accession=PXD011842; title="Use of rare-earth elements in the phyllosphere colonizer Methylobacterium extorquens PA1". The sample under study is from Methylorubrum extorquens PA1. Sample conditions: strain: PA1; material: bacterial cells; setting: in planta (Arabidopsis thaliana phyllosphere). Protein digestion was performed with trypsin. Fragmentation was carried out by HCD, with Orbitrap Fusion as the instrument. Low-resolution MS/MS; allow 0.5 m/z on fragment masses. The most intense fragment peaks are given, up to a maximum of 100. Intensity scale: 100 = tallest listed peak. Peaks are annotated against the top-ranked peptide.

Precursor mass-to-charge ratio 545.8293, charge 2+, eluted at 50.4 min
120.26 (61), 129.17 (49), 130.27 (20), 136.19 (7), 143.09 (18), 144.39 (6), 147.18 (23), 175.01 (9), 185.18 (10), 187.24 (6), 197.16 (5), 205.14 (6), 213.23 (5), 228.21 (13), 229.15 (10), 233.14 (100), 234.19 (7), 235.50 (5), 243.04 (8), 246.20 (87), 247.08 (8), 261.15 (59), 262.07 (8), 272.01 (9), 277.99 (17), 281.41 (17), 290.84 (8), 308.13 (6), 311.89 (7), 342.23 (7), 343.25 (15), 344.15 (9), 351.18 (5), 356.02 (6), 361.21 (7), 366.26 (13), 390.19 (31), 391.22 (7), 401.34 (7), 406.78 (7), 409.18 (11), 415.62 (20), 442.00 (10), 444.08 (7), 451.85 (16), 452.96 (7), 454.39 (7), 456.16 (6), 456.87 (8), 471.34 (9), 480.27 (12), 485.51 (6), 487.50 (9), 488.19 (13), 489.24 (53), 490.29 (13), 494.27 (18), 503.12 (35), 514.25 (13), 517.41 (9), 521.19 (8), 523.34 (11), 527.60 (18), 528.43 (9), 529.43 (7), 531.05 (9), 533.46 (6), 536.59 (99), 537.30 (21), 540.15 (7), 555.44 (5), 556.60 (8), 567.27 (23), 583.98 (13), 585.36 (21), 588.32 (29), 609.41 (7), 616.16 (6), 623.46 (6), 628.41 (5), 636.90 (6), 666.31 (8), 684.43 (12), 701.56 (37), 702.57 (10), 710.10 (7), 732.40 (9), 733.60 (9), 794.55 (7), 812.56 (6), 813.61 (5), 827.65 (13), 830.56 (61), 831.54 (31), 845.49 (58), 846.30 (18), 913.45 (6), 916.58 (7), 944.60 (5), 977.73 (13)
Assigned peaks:
| m/z | ion |
|---|---|
| 147.18 | y1 +K |
| 246.20 | y2 +V |
| 361.21 | y3 +D |
| 489.24 | y4 +K |
| 588.32 | y5 +V |
| 701.56 | y6 +L |
| 830.56 | y7 +E |
| 977.73 | y8 +F |
| 261.15 | b2 +LF |
| 390.19 | b3 +E |
| 503.12 | b4 +L |
| 845.49 | b7 +VKD |
| 944.60 | b8 +V |
| 129.17 | y1-H2O |
| 228.21 | y2-H2O |
| 343.25 | y3-H2O |
| 471.34 | y4-H2O |
| 684.43 | y6-NH3 |
| 812.56 | y7-H2O |
| 243.04 | b2-H2O |
| 233.14 | a2 |
| 916.58 | a8 |
| 536.59 | p-H2O 2+ |
| 120.26 | imm. F |
| 391.22 | b3 iso1 |
| 490.29 | y4 iso1 |
| 702.57 | y6 iso1 |
| 831.54 | y7 iso1 |
| 846.30 | b7 iso1 |
Candidate: LFELVKDVK (prob. 99%)
Intensity explained: 58%
Order taken from the database: none